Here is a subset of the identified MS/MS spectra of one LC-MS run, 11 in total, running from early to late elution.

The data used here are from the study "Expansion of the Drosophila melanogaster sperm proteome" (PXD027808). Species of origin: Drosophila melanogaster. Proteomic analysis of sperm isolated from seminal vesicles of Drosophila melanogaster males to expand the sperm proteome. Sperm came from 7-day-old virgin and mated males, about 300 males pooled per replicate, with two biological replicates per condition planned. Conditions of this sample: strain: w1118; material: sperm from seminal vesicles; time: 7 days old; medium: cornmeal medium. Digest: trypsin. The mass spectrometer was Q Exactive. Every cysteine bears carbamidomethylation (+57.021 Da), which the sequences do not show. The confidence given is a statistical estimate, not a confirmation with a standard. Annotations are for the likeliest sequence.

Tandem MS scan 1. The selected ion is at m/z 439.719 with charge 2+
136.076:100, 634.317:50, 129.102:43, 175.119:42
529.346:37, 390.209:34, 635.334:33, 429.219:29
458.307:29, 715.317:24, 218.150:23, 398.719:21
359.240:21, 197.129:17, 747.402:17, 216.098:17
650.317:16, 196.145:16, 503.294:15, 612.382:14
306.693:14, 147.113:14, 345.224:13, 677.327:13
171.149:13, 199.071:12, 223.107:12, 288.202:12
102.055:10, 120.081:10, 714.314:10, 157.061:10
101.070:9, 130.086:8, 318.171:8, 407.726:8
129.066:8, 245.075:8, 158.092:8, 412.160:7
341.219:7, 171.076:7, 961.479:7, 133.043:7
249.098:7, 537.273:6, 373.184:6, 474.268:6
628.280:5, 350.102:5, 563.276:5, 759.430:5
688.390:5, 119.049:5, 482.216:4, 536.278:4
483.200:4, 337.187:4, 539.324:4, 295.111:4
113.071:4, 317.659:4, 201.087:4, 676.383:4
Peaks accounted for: y(1) = 175.119, y(2) = 288.202, y(3) = 359.240, y(4) = 458.307, y(5) = 529.346, y(6) = 676.383, b(3) = 350.102, y(1)-NH3 = 158.092, y(6)-CH4SO = 612.382, parent-CH4SO 2+ = 407.726
Leading candidate: SDM(ox)AVALR (confidence 0.90)
Formula: C35H63N11O13S

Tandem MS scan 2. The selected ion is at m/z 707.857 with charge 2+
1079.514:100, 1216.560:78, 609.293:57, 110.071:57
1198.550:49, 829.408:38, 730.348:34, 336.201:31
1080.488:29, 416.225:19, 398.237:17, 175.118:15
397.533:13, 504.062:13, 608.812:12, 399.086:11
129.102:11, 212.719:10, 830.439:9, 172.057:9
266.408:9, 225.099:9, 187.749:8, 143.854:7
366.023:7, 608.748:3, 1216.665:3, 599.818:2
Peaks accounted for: y(1) = 175.118, y(4) = 416.225, y(7) = 730.348, y(8) = 829.408, y(10) = 1079.514, y(11) = 1216.560, b(3) = 336.201, y(11)-H2O = 1198.550, int(HS) = 225.099, immonium H = 110.071
Leading candidate: VVHSYVGQEPSGR (confidence 0.99)
Formula: C61H95N19O20

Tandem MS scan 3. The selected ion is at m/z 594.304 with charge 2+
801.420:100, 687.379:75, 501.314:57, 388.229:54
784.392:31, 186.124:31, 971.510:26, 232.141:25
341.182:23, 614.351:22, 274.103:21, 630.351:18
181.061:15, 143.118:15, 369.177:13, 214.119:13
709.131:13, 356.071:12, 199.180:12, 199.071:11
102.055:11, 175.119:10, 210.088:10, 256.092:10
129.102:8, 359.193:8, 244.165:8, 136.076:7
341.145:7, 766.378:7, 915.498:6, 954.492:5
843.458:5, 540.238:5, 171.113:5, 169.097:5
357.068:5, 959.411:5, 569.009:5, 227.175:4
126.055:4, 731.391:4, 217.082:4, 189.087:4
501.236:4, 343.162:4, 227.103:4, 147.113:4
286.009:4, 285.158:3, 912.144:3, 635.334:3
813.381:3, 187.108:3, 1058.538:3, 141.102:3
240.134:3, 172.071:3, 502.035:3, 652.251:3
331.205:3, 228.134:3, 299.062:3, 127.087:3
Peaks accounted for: y(1) = 175.119, y(2) = 232.141, y(3) = 331.205, y(4) = 388.229, y(5) = 501.314, y(6) = 630.351, y(7) = 687.379, y(8) = 801.420, b(2) = 217.082, b(3) = 274.103, b(5) = 501.236, y(8)-NH3 = 784.392, y(10)-NH3 = 954.492, b(2)-H2O = 199.071, b(3)-H2O = 256.092, b(4)-H2O = 369.177, b(6)-H2O = 540.238, a(1) = 102.055, a(2) = 189.087, int(GL-CO) = 143.118, int(GL) = 171.113, int(NG) = 172.071, int(GVG) = 214.119, int(LN) = 228.134, int(GLN) = 285.158
Leading candidate: ESGLNGELGVGR (confidence 0.99)
Formula: C48H82N16O19
Source protein: Cytosol aminopeptidase (S-Lap8, Q7K5K9)
Taxon: Drosophila melanogaster

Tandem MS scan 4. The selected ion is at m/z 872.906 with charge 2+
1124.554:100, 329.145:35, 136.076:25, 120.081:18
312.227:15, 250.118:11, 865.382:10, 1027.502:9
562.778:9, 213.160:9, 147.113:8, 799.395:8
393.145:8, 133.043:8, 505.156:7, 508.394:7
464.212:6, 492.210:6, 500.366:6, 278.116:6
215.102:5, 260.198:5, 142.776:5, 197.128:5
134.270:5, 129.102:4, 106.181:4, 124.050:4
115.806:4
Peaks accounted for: y(1) = 147.113, y(2) = 260.198, y(6) = 799.395, y(8) = 1027.502, y(9) = 1124.554, y(9) 2+ = 562.778, b(2) = 215.102, b(3) = 329.145, b(4) = 492.210, y(1)-H2O = 129.102, a(4) = 464.212, int(PV) = 197.128, immonium F = 120.081, immonium Y = 136.076
Leading candidate: VDNYEPVEYNFDIK (confidence 0.99)
Formula: C80H113N17O27

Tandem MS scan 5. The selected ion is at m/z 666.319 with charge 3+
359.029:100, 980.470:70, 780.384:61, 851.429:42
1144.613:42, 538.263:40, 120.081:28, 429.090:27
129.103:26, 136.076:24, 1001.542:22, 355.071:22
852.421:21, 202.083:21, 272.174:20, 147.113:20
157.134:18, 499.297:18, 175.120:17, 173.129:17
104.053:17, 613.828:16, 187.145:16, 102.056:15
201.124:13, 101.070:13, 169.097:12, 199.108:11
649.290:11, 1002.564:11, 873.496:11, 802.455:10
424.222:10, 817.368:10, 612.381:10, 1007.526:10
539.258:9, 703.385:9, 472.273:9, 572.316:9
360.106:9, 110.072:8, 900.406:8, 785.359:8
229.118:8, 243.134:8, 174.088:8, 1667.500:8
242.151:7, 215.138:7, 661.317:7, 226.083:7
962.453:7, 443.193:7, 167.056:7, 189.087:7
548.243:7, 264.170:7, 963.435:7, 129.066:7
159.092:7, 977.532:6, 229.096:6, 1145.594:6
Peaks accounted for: y(1) = 147.113, y(3) = 424.222, y(4) = 538.263, y(6) = 780.384, y(7) = 851.429, y(8) = 980.470, b(2) = 202.083, b(8) = 817.368, y(1)-H2O = 129.103, y(5)-H2O = 649.290, y(8)-H2O = 962.453, y(8)-NH3 = 963.435, b(5)-H2O = 443.193, b(9)-H2O = 900.406, a(2) = 174.088, immonium Q = 101.070, immonium E = 102.056, immonium Y = 136.076
Leading candidate: NSTGTLQDTVEALENNYK (confidence 0.90)
Formula: C83H133N23O34
Source protein: AT22944p (tous, Q8IHA3)
Taxon: Drosophila melanogaster

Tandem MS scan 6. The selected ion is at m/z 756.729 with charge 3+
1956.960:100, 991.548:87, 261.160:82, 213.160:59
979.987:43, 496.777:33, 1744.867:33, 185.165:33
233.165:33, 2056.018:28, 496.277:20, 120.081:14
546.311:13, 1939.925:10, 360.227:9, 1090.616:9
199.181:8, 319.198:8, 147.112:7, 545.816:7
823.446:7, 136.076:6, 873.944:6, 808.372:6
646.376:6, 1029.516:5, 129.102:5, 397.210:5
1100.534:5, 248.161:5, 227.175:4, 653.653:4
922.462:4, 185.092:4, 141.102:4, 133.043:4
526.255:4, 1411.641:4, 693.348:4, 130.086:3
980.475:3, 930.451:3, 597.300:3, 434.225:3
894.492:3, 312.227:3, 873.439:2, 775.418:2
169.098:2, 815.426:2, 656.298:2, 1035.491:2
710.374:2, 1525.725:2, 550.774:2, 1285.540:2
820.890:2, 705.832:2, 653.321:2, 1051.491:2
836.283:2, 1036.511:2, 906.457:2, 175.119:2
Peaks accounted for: y(1) = 147.112, y(2) = 248.161, y(3) = 319.198, y(4) = 434.225, y(6) = 646.376, y(7) = 775.418, y(8) = 906.457, y(9) = 1035.491, y(14) 2+ = 815.426, y(15) = 1744.867, y(16) 2+ = 930.451, y(17) = 1956.960, y(18) = 2056.018, b(2) = 213.160, b(3) = 312.227, y(1)-H2O = 129.102, y(1)-NH3 = 130.086, y(17)-NH3 = 1939.925, a(2) = 185.165, int(PDDRI) = 597.300
Leading candidate: VLVPDDRIPVEEMEVLDATK (confidence 0.99)
Formula: C99H166N24O34S

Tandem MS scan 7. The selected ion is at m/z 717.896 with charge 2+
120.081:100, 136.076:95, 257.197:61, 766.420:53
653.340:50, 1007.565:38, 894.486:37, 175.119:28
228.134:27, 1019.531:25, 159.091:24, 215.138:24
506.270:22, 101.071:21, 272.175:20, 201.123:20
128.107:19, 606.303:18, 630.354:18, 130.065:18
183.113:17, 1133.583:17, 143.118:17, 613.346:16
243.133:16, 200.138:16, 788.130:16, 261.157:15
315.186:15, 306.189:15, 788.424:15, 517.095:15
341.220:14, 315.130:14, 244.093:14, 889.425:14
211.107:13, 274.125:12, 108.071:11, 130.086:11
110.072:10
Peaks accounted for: y(1) = 175.119, y(4) = 506.270, y(5) = 653.340, y(6) = 766.420, y(7) = 894.486, y(8) = 1007.565, b(2) = 228.134, b(2)-NH3 = 211.107, a(2) = 200.138, int(NEA) = 315.130, immonium Q = 101.071, immonium F = 120.081
Leading candidate: LNEALQLFMLSR (confidence 0.90)
Formula: C64H107N17O18S

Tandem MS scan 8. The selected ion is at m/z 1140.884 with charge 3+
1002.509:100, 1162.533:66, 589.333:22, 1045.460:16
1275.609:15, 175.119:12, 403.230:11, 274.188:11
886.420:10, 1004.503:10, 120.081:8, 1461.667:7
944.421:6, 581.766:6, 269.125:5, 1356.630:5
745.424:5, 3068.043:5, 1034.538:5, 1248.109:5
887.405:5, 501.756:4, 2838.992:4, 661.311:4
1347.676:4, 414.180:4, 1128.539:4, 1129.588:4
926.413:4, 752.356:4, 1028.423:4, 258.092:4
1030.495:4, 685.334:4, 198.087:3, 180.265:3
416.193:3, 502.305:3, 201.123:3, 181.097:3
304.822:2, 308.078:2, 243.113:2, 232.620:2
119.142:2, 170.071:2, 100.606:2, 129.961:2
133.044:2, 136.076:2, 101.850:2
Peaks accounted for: y(1) = 175.119, y(2) = 274.188, y(3) = 403.230, y(4) = 502.305, y(5) = 589.333, y(7) = 745.424, y(9) = 1002.509, y(9) 2+ = 501.756, y(10) = 1162.533, y(10) 2+ = 581.766, y(11) = 1275.609, y(13) = 1461.667, b(2) = 201.123, b(9) = 944.421, b(10) = 1045.460, b(13) = 1356.630, b(9)-H2O = 926.413, b(10)-NH3 = 1028.423, int(CP) = 258.092, int(PCGV) = 414.180, immonium F = 120.081, immonium C(cam) = 133.044
Leading candidate: LSDSPANQMTPTIFAQSAVDALCPCGVSVEVR (confidence 0.90)
Formula: C144H234N40O50S3
Source protein: Cytosol aminopeptidase (S-Lap5, Q8T4F1)
Taxon: Drosophila melanogaster

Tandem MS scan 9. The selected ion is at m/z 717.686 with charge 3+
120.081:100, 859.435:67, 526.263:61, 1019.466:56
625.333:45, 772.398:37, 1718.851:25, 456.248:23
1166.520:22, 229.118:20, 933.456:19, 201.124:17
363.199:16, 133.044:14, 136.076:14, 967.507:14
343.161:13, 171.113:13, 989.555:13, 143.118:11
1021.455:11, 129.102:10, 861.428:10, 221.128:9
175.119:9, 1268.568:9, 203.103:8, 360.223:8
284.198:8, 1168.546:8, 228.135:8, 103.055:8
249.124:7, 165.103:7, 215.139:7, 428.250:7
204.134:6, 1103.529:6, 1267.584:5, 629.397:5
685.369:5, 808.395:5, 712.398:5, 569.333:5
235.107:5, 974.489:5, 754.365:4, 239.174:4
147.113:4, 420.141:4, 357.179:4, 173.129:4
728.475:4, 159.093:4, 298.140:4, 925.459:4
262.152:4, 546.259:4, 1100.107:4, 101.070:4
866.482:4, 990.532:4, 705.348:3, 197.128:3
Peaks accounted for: y(1) = 175.119, y(2) = 262.152, y(3) = 363.199, y(4) = 526.263, y(5) = 625.333, y(6) = 772.398, y(7) = 859.435, y(8) = 1019.466, y(9) = 1166.520, y(10) = 1267.584, b(2) = 229.118, b(3) = 343.161, b(4) = 456.248, b(5) = 569.333, b(7)-NH3 = 754.365, b(9)-H2O = 967.507, a(2) = 201.124, a(4) = 428.250, int(IT-H2O) = 197.128, int(IT) = 215.139, int(TF-CO) = 221.128, int(NL) = 228.135, int(SF) = 235.107, int(TF) = 249.124, int(ENL) = 357.179, immonium F = 120.081, immonium C(cam) = 133.044, immonium Y = 136.076
Leading candidate: VENLIDSITFCSFVYTSR (confidence 0.99)
Formula: C96H147N23O31S
Source protein: Male fertility factor kl5 (kl-5, Q5LJN5)
Taxon: Drosophila melanogaster

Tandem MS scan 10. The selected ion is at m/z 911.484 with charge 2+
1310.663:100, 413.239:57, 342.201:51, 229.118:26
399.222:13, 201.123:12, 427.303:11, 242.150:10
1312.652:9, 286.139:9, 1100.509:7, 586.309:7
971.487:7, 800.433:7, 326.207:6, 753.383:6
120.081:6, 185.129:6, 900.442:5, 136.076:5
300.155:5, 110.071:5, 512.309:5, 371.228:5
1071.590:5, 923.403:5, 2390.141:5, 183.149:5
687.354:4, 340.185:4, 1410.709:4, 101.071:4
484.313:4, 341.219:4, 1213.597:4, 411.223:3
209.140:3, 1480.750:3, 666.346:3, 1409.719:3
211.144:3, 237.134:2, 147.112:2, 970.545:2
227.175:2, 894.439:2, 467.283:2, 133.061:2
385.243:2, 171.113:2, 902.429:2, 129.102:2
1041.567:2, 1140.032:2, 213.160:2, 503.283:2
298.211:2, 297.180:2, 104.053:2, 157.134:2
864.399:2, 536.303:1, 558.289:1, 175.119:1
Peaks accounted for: y(1) = 147.112, y(4) = 503.283, y(5) = 666.346, y(6) = 753.383, y(7) = 900.442, y(8) = 971.487, y(9) = 1100.509, y(10) = 1213.597, y(11) = 1310.663, y(12) = 1409.719, y(13) = 1480.750, b(2) = 229.118, b(3) = 342.201, b(4) = 413.239, b(5) = 512.309, y(1)-H2O = 129.102, y(3)-NH3 = 371.228, a(2) = 201.123, a(4) = 385.243, a(5) = 484.313, int(IA-CO) = 157.134, int(AV) = 171.113, int(PL-CO) = 183.149, int(IA) = 185.129, int(PL) = 211.144, int(LI) = 227.175, int(QL) = 242.150, int(LIA) = 298.211, int(PLE) = 340.185, int(PLEA) = 411.223, int(PLEAF) = 558.289, immonium Q = 101.071, immonium F = 120.081, immonium Y = 136.076
Leading candidate: DLIAVPLEAFSYDQLK (confidence 0.99)
Formula: C85H132N18O26

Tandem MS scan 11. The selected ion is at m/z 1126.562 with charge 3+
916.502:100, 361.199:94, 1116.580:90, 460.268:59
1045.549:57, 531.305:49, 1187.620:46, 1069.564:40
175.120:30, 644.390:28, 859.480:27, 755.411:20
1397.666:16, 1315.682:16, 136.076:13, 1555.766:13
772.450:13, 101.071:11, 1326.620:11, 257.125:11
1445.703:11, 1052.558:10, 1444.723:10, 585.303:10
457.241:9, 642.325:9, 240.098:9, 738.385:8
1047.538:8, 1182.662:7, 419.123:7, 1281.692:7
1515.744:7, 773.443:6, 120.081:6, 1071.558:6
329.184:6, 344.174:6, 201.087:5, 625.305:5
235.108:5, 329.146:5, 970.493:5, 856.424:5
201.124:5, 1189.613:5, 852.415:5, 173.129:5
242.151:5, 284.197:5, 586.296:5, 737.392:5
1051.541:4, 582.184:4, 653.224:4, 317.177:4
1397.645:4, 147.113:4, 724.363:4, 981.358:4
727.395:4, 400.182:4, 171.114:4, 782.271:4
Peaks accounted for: y(1) = 175.120, y(2) = 361.199, y(3) = 460.268, y(4) = 531.305, y(5) = 644.390, y(6) = 772.450, y(7) = 859.480, y(8) = 916.502, y(9) = 1045.549, y(10) = 1116.580, y(11) = 1187.620, y(12) = 1315.682, y(13) = 1444.723, b(2) = 201.124, b(3) = 329.184, b(4) = 457.241, b(5) = 585.303, b(6) = 642.325, b(7) = 755.411, b(9) = 970.493, b(10) = 1069.564, b(11) = 1182.662, y(2)-NH3 = 344.174, b(7)-H2O = 737.392, b(7)-NH3 = 738.385, a(2) = 173.129, int(GI) = 171.114, int(AE) = 201.087, int(YA) = 235.108, int(LQ) = 242.151, int(QQ) = 257.125, int(LAV) = 284.197, int(AEQ) = 329.146, int(AEQA) = 400.182, int(DGMD) = 419.123, immonium Q = 101.071, immonium Y = 136.076
Leading candidate: SLQQQGITNVLVDGMDYAEQAAEGSQLAVWR (confidence 0.90)
Formula: C145H229N41O50S
Source protein: Cytosol aminopeptidase (S-Lap7, Q500X4)
Taxon: Drosophila melanogaster